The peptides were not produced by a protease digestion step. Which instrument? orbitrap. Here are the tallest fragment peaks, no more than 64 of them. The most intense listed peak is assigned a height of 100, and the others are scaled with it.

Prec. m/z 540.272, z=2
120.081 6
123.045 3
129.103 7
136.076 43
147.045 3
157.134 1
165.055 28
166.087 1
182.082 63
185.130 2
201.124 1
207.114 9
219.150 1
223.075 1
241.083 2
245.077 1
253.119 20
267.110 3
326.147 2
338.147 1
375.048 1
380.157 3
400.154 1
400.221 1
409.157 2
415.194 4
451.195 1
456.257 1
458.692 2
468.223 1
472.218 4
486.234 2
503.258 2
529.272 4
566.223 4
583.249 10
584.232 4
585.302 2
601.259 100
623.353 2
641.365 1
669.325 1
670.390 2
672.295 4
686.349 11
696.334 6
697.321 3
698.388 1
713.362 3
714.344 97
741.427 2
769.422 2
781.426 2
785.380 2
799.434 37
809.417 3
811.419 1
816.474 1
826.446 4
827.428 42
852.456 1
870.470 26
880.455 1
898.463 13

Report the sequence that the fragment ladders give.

The neutral mass is 1078.529 Da for the 2+ precursor at m/z 540.272.

In the b series, reading runs from the N-terminus and begins at a proton (1.007):
b 415.194: +414.187 = a gap of unknown composition
b 486.234: +71.040 = A
b 601.259: +115.025 = D
b 714.344: +113.085 = L/I
b 827.428: +113.084 = L/I
b 898.463: +71.035 = A
Last b -> MH+ - H2O (whole peptide): 163.06 = Y

What the steps support is <gap 414.187>ADLLAY; they leave the rest open. Read L as L or I.

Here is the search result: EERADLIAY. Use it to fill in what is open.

414.187: EER, 414.186 by calculation
The whole peptide comes to 1078.529 Da, against 1078.529 measured.

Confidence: 99%
Assigned peaks: 182.08 = y(1); 253.12 = y(2); 415.19 = b(3); 486.23 = b(4); 601.26 = b(5); 714.34 = b(6); 827.43 = b(7); 898.46 = b(8); 241.08 = b(2)-H2O; 468.22 = b(4)-H2O; 583.25 = b(5)-H2O; 584.23 = b(5)-NH3; 696.33 = b(6)-H2O; 697.32 = b(6)-NH3; 809.42 = b(7)-H2O; 880.46 = b(8)-H2O; 686.35 = a(6); 799.43 = a(7); 870.47 = a(8); 157.13 = internal-IA-CO; 185.13 = internal-IA; 456.26 = internal-RADL; 472.22 = internal-ERAD; 136.08 = immonium Y